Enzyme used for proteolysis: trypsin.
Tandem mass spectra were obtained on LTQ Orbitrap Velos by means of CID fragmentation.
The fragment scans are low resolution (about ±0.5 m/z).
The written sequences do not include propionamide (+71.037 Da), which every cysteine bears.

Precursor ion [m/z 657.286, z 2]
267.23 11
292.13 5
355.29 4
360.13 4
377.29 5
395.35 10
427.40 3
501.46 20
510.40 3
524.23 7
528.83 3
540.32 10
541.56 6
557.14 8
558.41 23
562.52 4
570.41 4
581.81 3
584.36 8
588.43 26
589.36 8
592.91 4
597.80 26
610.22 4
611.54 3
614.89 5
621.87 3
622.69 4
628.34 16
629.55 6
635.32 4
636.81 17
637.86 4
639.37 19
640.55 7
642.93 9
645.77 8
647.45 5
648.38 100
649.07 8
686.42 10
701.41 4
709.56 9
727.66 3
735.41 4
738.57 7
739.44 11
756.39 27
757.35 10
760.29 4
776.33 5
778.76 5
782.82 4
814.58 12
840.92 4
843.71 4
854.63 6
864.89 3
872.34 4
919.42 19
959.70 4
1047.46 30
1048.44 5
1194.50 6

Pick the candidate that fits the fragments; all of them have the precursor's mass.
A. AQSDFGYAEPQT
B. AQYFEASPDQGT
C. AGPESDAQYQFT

Option C: AGPESDAQYQFT. Matched b and y ion counts: 1 for A, 3 for B and 13 for C.

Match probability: 99%
Peak annotations:
267.23 y2
355.29 b4
377.29 y3-H2O
395.35 y3
540.32 y4-H2O
557.14 b6
558.41 y4
610.22 b7-H2O
628.34 b7
648.38 prec-H2O(2+)
686.42 y5
739.44 y6-H2O or b8-NH3
756.39 b8
919.42 b9
1047.46 b10
1048.44 b10+i
1194.50 b11